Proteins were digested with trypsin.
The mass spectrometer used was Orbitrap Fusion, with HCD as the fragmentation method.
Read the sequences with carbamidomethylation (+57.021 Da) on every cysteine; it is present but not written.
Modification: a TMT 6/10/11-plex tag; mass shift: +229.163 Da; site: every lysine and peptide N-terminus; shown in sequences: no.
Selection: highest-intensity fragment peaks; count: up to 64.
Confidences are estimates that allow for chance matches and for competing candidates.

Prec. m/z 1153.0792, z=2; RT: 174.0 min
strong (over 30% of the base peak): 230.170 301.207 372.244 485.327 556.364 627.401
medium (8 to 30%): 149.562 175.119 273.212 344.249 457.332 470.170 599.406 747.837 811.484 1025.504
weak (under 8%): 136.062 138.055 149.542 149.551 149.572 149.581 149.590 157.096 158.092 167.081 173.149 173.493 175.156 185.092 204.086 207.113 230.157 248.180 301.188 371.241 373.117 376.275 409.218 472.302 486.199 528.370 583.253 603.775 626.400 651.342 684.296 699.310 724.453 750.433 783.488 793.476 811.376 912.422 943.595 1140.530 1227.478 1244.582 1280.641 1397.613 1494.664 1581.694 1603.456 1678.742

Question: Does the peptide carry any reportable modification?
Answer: No, none to report.

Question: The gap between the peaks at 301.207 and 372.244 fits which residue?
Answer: Gap: 71.037 | Match: alanine (A) | Residue mass: 71.037

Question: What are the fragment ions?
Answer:
ion	m/z
internal PS-CO	157.10
y1-NH3+	158.09
internal PS-H2O	167.08
y1+	175.12
internal PS	185.09
tag ion	230.17
a1+	273.21
b1+	301.21
a2+	344.25
b2+	372.24
internal PCD	373.12
y3+	409.22
a3+	457.33
internal PPCD	470.17
b3+	485.33
internal PCDI	486.20
a4+	528.37
b4+	556.36
internal PPCDI	583.25
a5+	599.41
b5+	627.40
y5+	651.34
internal PPCDIT	684.30
y11++	699.31
b6+	724.45
y12++	747.84
a7+	783.49
b7-H2O+	793.48
y6+	811.38
b7+	811.48
y7+	912.42
y8+	1025.50
y9+	1140.53
b11+	1280.64
y11+	1397.61
y12+	1494.66
y13+	1581.69
y14+	1678.74

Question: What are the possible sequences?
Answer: AAIAAPSPPCDITCLESFR, 0.99

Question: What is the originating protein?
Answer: Myomesin 1 (A0A4X1VSQ9), residues 776 to 794; the same sequence is also encoded elsewhere (other genes: 4).

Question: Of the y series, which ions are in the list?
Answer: y1, y3, y5, y6, y7, y8, y9, y11, y12, y13 and y14.

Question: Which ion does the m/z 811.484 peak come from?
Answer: At m/z 811.484: b7+, corresponding to the first 7 residues (AAIAAPS), charge 1+.

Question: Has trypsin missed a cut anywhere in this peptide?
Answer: It has none.